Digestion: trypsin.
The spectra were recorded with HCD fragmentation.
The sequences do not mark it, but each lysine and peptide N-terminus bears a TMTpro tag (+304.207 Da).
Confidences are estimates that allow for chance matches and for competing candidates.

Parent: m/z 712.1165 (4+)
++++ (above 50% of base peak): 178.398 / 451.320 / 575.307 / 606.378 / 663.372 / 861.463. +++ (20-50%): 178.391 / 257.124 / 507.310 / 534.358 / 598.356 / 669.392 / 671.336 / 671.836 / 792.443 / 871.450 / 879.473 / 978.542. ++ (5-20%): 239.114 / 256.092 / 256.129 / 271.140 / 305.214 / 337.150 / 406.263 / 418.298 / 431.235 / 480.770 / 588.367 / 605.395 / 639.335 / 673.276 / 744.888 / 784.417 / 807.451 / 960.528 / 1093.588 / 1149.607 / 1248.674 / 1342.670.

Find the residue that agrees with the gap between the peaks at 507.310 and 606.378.
Delta = 99.068; match: valine (V) (residue mass 99.068).

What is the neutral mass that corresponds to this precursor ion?
Applying (m/z − 1.00728) × 4 yields 2844.437 Da.

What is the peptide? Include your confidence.
TTVGESVNGVQQPASSQSDAM(ox)K
Confidence: 0.99

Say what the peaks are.
internal-PAS 256.129
internal-QQ 257.124
internal-VNG 271.140
cleaved tag 305.214
b1 406.263
y1 451.320
b2 507.310
y2-CH4SO 534.358
b3-H2O 588.367
y2 598.356
y3-CH4SO 605.395
b3 606.378
y10-CH4SO(2+) 639.335
y3 669.392
y10(2+) 671.336
y10(2+) isotope 671.836
y4 784.417
b5 792.443
y5-CH4SO 807.451
b6-H2O 861.463
y5 871.450
b6 879.473
b7-H2O 960.528
b7 978.542
b9 1149.607
b10 1248.674

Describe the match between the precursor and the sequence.
Taking 712.1178 as the calculated m/z, the error equals -1.8 ppm.